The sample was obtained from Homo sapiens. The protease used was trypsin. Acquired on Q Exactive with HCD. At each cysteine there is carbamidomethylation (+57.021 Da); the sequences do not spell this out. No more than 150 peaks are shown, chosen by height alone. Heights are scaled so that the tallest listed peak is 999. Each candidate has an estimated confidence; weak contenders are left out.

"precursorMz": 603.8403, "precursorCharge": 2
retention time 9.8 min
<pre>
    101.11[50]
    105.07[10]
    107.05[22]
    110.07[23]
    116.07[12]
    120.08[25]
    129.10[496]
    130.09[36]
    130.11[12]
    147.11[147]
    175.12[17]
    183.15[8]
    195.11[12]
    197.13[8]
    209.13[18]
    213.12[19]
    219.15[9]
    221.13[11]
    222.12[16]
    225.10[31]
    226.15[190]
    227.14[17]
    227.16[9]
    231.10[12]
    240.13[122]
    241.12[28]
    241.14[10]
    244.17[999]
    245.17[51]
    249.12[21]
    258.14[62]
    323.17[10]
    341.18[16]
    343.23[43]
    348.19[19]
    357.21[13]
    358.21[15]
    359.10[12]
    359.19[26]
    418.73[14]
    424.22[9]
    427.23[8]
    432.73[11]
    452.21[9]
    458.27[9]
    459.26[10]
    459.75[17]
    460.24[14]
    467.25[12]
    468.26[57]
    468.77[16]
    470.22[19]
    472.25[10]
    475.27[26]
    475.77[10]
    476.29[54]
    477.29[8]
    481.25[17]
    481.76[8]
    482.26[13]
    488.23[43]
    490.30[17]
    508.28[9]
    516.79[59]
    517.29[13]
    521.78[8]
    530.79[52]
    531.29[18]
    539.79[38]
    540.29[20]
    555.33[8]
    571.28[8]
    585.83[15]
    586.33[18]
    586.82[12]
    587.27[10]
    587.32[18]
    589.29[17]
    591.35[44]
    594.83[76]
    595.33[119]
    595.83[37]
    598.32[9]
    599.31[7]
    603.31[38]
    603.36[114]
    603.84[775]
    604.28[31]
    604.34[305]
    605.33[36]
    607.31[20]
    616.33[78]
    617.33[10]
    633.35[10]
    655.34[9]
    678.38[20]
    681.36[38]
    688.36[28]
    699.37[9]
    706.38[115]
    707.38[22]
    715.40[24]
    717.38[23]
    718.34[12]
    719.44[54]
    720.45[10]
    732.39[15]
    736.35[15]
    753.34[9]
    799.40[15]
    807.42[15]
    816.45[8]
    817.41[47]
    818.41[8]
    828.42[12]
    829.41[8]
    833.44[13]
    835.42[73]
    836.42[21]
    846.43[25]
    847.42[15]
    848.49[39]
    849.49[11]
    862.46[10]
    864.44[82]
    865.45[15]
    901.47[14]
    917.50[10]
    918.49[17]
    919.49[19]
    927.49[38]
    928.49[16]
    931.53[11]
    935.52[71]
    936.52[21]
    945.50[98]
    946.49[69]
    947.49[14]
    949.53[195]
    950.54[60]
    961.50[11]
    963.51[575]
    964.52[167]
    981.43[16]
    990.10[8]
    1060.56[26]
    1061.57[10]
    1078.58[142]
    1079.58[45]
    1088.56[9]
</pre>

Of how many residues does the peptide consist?
Length: 10 residues.

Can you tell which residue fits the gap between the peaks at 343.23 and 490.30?
With a residue mass of 147.07, phenylalanine (F) matches the gap of 147.07.

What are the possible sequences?
* KETEKTFVPK, probability 0.99

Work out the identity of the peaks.
y1 (147.11), y2 (244.17), y3 (343.23), y4 (490.30), y5 (591.35), y6 (719.44), y7 (848.49), y8 (949.53), y8^2 (475.27), y9 (1078.58), y9^2 (539.79), b2 (258.14), b3 (359.19), b4 (488.23), b5 (616.33), b6 (717.38), b7 (864.44), b7^2 (432.73), b8 (963.51), b9 (1060.56), b9^2 (530.79), y1-H2O (129.10), y1-NH3 (130.09), y2-H2O (226.15), y2-NH3 (227.14), y8-H2O (931.53), b2-H2O (240.13), b2-NH3 (241.12), b3-H2O (341.18), b4-H2O (470.22), b5-H2O (598.32), b5-NH3 (599.31), b6-H2O (699.37), b7-H2O (846.43), b7-NH3 (847.42), b7-NH3^2 (424.22), b8-H2O (945.50), b8-NH3 (946.49), b9-H2O^2 (521.78), a1 (101.11), a4 (460.24), a8 (935.52), precursor-H2O^2 (594.83), precursor-NH3^2 (595.33), precursor^2 (603.84), internal-VP (197.13), internal-TF-CO (221.13), internal-ET (231.10), internal-TF (249.12), internal-TFV (348.19), internal-KTFV (476.29), imm F (120.08), y1-H2O 13C (130.11), y2-H2O 13C (227.16), b2-H2O 13C (241.14), y2 13C (245.17), y8^2 13C (475.77), internal-KTFV 13C (477.29), b9^2 13C (531.29), y9^2 13C (540.29), precursor-NH3^2 13C (595.83), precursor^2 13C (604.34), b5 13C (617.33), y6 13C (720.45), y7 13C (849.49), b7 13C (865.45), a8 13C (936.52), y8 13C (950.54), b8 13C (964.52), b9 13C (1061.57), y9 13C (1079.58)